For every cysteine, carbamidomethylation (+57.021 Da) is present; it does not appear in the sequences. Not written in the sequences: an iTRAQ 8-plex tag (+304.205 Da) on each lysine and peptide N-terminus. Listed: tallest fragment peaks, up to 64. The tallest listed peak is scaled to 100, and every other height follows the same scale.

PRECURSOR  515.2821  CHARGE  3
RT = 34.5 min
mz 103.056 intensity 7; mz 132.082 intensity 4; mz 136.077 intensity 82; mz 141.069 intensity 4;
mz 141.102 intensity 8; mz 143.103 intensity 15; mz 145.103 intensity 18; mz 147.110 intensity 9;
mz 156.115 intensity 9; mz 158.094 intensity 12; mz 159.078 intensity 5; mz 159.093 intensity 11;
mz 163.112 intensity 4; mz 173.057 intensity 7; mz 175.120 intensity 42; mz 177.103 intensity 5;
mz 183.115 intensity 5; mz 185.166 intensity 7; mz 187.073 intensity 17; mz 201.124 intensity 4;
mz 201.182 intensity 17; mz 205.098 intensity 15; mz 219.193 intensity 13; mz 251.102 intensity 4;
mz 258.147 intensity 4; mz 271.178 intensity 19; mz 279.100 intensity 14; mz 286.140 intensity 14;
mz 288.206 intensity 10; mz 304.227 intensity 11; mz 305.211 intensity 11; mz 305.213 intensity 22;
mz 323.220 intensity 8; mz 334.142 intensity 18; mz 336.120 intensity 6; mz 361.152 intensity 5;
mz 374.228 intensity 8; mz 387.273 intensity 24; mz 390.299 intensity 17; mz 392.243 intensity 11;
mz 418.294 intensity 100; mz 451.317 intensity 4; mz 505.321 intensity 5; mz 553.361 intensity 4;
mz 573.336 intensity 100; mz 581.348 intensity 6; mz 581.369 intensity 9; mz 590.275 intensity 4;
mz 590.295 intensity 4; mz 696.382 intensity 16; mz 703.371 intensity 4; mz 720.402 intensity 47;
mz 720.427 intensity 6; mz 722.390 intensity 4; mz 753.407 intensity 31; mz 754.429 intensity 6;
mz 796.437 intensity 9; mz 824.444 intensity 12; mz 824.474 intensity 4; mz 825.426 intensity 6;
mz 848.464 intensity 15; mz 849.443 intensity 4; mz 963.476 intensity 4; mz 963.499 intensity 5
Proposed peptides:
  LYDGAFGEVLR (confidence 99%)
Calculated mass: 1542.8349 Da
Error: -6.7 ppm
Share of listed intensity explained: 72%
Backbone bonds with an ion: 9 of 10
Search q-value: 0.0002
Order not fixed by the main ion series: G7-E8
Annotation: [(175.120, "y1"), (288.206, "y2"), (387.273, "y3"), (573.336, "y5"), (720.402, "y6"), (848.464, "y8"), (963.499, "y9"), (418.294, "b1"), (581.369, "b2"), (696.382, "b3"), (753.407, "b4"), (824.444, "b5"), (158.094, "y1-NH3"), (271.178, "y2-NH3"), (703.371, "y6-NH3"), (390.299, "a1"), (553.361, "a2"), (159.078, "int. GE-CO"), (173.057, "int. DG"), (177.103, "int. FG-CO"), (187.073, "int. GE"), (205.098, "int. FG"), (251.102, "int. YD-CO"), (279.100, "int. YD"), (286.140, "int. GEV"), (334.142, "int. FGE"), (336.120, "int. YDG"), (136.077, "Imm-Y"), (305.213, "whole tag")]

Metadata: Derived from Arachis hypogaea. Experimental condition: run type: fraction series; material: shell; extract: high-pH reversed-phase peptide fraction; itraq channels: mixed treatment conditions. Enzymatic digestion was performed using trypsin. Instrument for these spectra: TripleTOF 5600.